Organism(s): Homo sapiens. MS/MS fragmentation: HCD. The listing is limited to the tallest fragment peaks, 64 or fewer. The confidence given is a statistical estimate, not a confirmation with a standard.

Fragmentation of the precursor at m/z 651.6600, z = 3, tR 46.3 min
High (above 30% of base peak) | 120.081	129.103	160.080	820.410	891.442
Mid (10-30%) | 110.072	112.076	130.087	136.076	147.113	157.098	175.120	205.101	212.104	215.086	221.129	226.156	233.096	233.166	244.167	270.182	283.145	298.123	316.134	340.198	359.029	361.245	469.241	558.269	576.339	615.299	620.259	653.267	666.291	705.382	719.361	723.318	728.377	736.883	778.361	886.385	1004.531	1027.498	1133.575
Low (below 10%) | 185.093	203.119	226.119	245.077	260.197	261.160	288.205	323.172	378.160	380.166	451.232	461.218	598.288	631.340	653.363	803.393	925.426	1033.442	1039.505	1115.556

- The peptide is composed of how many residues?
  It has 17 residues.

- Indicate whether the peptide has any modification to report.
  None.

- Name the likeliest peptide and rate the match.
  1. MTTFPNKELADESQTLK - 99%

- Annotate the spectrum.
  F immonium at 120.081, y1-H2O at 129.103, y1-NH3 at 130.087, y1 at 147.113, a2 at 205.101, b2-H2O at 215.086, b2 at 233.096, y2 at 260.197, b3-H2O at 316.134, int(PNK) at 340.198, y3 at 361.245, int(PNKE) at 469.241, y5 at 576.339, y11 2+ at 631.340, int(PNKELA) at 653.363, y6 at 705.382, y13-NH3 2+ at 728.377, y13 2+ at 736.883, y7-NH3 at 803.393, b7 at 820.410, y8 at 891.442, y9 at 1004.531, b10-H2O at 1115.556, b10 at 1133.575